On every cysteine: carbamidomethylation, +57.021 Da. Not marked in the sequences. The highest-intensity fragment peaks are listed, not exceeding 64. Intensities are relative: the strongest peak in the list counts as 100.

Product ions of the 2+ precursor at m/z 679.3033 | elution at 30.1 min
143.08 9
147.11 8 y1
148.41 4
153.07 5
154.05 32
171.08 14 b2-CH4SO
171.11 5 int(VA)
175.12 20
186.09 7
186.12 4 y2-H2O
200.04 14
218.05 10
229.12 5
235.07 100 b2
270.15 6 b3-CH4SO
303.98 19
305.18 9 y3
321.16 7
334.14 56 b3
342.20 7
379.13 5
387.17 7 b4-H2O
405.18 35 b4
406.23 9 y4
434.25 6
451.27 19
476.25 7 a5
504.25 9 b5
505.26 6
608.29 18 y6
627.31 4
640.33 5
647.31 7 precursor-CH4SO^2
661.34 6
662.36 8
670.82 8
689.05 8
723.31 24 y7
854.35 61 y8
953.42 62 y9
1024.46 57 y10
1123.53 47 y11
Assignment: SM[Oxidation]VAVMDSDTTGK (prob. 0.99)
Modified residues: oxidation on M2 | Theoretical neutral mass: 1356.5901 Da | Mass error: +1.4 ppm | Backbone bonds with an ion: 9 of 12 | Organism: Bos taurus | Stretches of unproven order: S1-M2, S8-D9, T11-G12

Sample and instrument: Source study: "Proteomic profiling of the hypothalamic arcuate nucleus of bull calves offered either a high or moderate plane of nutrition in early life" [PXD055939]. The sample was sourced from Bos taurus. Sample details: material: hypothalamic arcuate nucleus. Proteins were digested with trypsin. Acquisition: HCD on Q Exactive HF.